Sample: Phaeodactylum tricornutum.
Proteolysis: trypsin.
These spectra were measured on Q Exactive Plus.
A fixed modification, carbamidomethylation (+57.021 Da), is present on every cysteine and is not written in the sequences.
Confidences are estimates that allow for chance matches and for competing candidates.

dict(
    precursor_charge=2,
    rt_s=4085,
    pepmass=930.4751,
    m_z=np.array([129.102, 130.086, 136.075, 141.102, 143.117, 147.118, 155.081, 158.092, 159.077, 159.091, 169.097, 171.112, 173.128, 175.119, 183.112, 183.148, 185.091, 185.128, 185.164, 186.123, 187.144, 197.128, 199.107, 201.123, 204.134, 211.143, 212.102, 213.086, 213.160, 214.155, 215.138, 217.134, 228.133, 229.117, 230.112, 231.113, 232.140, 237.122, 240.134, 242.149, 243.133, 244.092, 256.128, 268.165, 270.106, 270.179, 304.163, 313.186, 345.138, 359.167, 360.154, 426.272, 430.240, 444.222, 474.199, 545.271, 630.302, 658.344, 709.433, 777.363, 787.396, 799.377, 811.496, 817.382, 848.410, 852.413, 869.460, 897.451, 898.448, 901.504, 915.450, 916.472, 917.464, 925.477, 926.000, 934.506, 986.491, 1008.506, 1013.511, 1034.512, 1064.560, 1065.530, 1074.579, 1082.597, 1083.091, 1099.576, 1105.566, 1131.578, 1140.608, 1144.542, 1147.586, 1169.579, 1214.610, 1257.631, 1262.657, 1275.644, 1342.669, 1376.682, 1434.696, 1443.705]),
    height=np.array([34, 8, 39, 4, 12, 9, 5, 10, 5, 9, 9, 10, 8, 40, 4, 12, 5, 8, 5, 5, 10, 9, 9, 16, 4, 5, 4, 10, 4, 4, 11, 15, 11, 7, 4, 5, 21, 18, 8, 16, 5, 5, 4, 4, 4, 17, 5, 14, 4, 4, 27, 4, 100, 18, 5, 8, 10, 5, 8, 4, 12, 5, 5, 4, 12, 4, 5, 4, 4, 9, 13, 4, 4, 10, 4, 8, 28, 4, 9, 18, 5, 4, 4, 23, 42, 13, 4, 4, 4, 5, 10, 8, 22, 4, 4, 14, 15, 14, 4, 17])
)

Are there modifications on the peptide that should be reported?
No reportable modification.

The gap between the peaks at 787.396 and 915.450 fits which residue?
The spacing of 128.054 matches glutamine (Q), whose residue mass is 128.059.

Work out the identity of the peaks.
y1 = 175.119, y4 = 430.240, y5 = 545.271, y6 = 658.344, y7 = 787.396, y8 = 915.450, y9 = 986.491, y10 = 1099.576, y11 = 1214.610, y12 = 1342.669, y13 = 1443.705, b2 = 171.112, b3 = 270.179, y1-NH3 = 158.092, y8-H2O = 897.451, a2 = 143.117, PSA internal = 256.128, GVF internal = 304.163, LAQ internal = 313.186, TQD internal = 345.138, y8-H2O iso1 = 898.448

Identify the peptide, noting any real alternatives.
LGVFTQDLAQELDPSAR, 99%